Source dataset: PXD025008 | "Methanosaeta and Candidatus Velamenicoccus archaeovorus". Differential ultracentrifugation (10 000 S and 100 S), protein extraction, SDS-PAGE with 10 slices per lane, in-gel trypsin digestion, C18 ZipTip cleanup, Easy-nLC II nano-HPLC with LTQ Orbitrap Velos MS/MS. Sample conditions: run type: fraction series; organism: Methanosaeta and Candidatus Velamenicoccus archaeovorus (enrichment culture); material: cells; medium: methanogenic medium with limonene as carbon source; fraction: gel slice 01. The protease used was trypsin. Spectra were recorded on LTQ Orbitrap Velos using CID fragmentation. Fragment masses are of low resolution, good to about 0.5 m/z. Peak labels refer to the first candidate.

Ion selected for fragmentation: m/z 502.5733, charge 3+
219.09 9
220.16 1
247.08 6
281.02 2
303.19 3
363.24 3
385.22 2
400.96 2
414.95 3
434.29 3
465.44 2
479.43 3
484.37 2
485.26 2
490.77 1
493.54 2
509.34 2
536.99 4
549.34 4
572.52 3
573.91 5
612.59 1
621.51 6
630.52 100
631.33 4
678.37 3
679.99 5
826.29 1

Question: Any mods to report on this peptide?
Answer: No.

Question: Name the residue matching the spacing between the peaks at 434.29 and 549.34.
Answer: A residue mass of 115.03, that of aspartate (D), matches the observed gap of 115.05.

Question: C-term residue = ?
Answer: R, that is, arginine.

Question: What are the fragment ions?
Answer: y11^2+ = 630.52 | a2 = 219.09 | y11-H2O^2+ = 621.51 | b2 = 247.08 | y12^2+ = 679.99 | y10^2+ = 573.91 | y5 = 549.34 | b9^2+ = 536.99 | y3 = 363.24 | y4 = 434.29 | b8^2+ = 479.43 | y6 = 678.37 | b10^2+ = 572.52

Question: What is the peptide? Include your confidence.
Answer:
1. FVLEHMAEDASTR (prob. 0.99)

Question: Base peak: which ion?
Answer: At m/z 630.52 the ion is y11^2+, which denotes the last 11 residues (LEHMAEDASTR), charge 2+.

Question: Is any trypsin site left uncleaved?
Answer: None.